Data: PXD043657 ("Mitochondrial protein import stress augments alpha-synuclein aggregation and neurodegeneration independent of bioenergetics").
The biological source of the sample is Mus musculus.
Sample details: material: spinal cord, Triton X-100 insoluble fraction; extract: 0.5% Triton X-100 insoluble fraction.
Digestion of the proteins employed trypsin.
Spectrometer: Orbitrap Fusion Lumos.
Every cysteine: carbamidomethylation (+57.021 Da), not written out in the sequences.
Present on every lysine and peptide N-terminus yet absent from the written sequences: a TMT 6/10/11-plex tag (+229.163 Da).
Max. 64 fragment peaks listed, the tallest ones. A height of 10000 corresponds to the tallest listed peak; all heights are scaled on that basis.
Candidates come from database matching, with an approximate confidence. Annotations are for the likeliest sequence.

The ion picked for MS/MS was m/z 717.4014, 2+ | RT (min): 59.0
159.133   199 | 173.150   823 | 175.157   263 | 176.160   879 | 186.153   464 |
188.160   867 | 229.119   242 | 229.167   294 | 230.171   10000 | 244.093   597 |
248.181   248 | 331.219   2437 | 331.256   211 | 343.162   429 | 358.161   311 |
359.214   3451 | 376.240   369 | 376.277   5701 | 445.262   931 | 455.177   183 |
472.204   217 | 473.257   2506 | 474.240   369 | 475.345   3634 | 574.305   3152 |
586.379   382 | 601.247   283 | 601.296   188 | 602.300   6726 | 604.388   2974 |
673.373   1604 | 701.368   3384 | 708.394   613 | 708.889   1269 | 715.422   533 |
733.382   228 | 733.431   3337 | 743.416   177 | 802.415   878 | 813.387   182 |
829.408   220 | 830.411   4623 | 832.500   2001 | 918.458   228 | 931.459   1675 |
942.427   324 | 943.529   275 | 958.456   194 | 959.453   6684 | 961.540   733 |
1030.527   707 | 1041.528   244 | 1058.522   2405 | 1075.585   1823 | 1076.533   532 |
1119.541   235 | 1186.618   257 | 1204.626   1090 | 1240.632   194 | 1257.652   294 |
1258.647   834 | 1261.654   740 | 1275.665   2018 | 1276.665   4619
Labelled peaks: 229.119 int EV; 230.171 cleaved tag; 244.093 int NE; 331.219 a1; 343.162 int NEV; 358.161 int EVE; 359.214 b1; 376.277 y1; 445.262 a2; 472.204 int NEVE; 473.257 b2; 475.345 y2; 574.305 a3; 586.379 y3-H2O; 602.300 b3; 604.388 y3; 673.373 a4; 701.368 b4; 708.394 precursor-H2O²⁺; 708.889 precursor-NH3²⁺; 715.422 y4-H2O; 733.431 y4; 802.415 a5; 813.387 b5-NH3; 830.411 b5; 832.500 y5; 931.459 a6; 942.427 b6-NH3; 943.529 y6-H2O; 959.453 b6; 961.540 y6; 1030.527 a7; 1058.522 b7; 1075.585 y7
Best hit: ENEVEEVK (prob. 0.99)
Chemical formula: C56[13C]8H106N12[15N]2O22
Theoretical neutral mass: 1432.7815 Da
Error: +4.7 ppm
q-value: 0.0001
Source protein: SERPINE1 mRNA-binding protein 1 (Serbp1, Q9CY58)
Protein's organism: Mus musculus
Residues the ladder does not order: none